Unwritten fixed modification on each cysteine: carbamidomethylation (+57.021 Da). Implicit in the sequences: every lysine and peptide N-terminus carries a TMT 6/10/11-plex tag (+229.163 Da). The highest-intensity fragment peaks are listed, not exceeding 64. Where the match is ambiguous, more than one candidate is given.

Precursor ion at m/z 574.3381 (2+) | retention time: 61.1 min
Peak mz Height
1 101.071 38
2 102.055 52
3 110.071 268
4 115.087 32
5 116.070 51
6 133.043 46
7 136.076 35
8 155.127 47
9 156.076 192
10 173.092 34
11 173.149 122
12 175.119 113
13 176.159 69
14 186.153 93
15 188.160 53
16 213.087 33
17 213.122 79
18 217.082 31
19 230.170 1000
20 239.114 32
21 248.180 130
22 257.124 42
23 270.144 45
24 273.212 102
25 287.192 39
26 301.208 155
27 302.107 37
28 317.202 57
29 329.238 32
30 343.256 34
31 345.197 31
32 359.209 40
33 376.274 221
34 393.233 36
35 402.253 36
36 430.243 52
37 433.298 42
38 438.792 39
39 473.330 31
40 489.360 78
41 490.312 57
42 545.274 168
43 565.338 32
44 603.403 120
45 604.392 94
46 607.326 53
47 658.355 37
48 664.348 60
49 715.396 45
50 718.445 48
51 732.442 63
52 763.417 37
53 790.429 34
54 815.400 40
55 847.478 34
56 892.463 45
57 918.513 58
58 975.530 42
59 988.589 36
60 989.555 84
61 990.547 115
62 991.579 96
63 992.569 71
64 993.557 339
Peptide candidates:
* AEDLGGK - 99%
PTMs: only the fixed ones | Molecular formula: C44[13C]8H88N10[15N]2O16 | Intensity explained: 39% | Backbone bonds with an ion: 6 of 6 | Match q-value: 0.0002 | Protein's organism: Equus caballus
Interpreted peaks: immonium E at 102.055; intact tag at 230.170; a1 at 273.212; b1 at 301.208; y1 at 376.274; a2 at 402.253; b2 at 430.243; y2 at 433.298; y3 at 490.312; b3 at 545.274; precursor-H2O 2+ at 565.338; y4 at 603.403; b4 at 658.355; b5 at 715.396; y6 at 847.478

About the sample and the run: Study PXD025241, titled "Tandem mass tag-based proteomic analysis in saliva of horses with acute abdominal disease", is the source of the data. Sample origin: Equus caballus. The sample: material: saliva; mixed conditions: acute abdominal disease and healthy horses with pooled internal standard. The protease used was trypsin. Note that the instrument was Q Exactive Plus.